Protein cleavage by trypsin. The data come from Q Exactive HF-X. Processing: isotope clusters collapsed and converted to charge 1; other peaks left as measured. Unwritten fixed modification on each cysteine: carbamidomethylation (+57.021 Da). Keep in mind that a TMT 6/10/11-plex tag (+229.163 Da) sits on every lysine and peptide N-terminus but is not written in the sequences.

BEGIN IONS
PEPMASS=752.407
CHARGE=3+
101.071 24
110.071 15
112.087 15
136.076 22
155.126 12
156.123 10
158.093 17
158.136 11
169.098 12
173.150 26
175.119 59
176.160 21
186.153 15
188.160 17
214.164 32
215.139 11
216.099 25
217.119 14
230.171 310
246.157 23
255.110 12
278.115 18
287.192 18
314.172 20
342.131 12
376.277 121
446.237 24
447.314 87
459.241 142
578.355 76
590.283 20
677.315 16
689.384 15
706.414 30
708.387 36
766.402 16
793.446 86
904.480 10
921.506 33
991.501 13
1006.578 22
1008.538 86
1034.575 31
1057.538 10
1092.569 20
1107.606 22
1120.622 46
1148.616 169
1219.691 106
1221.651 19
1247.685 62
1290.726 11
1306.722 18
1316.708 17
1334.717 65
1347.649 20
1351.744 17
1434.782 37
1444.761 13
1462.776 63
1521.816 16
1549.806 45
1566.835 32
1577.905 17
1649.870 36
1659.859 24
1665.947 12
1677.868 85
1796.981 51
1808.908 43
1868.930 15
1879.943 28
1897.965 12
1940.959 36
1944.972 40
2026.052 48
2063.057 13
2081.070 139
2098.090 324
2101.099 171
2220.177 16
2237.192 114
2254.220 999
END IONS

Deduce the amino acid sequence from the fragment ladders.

With m/z 752.407 and charge 3+, the precursor has a neutral mass of 2254.199 Da.

The y ladder begins at 19.018 (water plus a proton) and is read from the C-terminus:
y1 376.277: +357.259 = K(+229.16)
y2 447.314: +71.037 = A
y3 578.355: +131.041 = M
y4 706.414: +128.059 = Q
y5 793.446: +87.032 = S
y6 921.506: +128.060 = Q
y7 1008.538: +87.032 = S
y8 1107.606: +99.068 = V
y9 1221.651: +114.045 = N
y11 1665.947: +444.296 = a gap that fits K(+229.16) + S (order open)
y12 1796.981: +131.034 = M
What remains between the final y ion and the whole peptide (MH+)? 458.23 = a gap that fits D + N, after taking off the terminal +229.16 (order open)

b ions, from the N-terminus, starting at a proton (1.007):
b1 287.192: +286.185 = G with the terminal +229.16
b3 459.241: +172.049 = a gap that fits D + G (order open)
b4 590.283: +131.042 = M
b5 677.315: +87.032 = S
b6 1034.575: +357.260 = K(+229.16)
b7 1148.616: +114.041 = N
b8 1247.685: +99.069 = V
b9 1334.717: +87.032 = S
b10 1462.776: +128.059 = Q
b11 1549.806: +87.030 = S
b12 1677.868: +128.062 = Q
b13 1808.908: +131.040 = M
b14 1879.943: +71.035 = A
Gap from the last b ion to MH+ - H2O: 357.25 = K(+229.16)

Result: G{172.049}MSKNVSQSQMAK, incomplete where a mass is shown.

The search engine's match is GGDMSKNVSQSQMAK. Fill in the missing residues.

172.049 = GD (calculated 172.048)
Peptide mass: 2254.202 Da (calculated).

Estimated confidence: 99%
Assignments: 376.277 y1 +K; 447.314 y2 +A; 578.355 y3 +M; 706.414 y4 +Q; 793.446 y5 +S; 921.506 y6 +Q; 1008.538 y7 +S; 1107.606 y8 +V; 1221.651 y9 +N; 1665.947 y11 +SK; 1796.981 y12 +M; 287.192 b1 +G; 459.241 b3 +GD; 590.283 b4 +M; 677.315 b5 +S; 1034.575 b6 +K; 1148.616 b7 +N; 1247.685 b8 +V; 1334.717 b9 +S; 1462.776 b10 +Q; 1549.806 b11 +S; 1677.868 b12 +Q; 1808.908 b13 +M; 1879.943 b14 +A; 689.384 y4-NH3; 904.480 y6-NH3; 991.501 y7-NH3; 1316.708 b9-H2O; 1444.761 b10-H2O; 766.402 b11-H2O(2+); 1659.859 b12-H2O; 1006.578 a6; 1120.622 a7; 1219.691 a8; 1306.722 a9; 1434.782 a10; 1521.816 a11; 1649.870 a12; 101.071 imm Q; 230.171 intact tag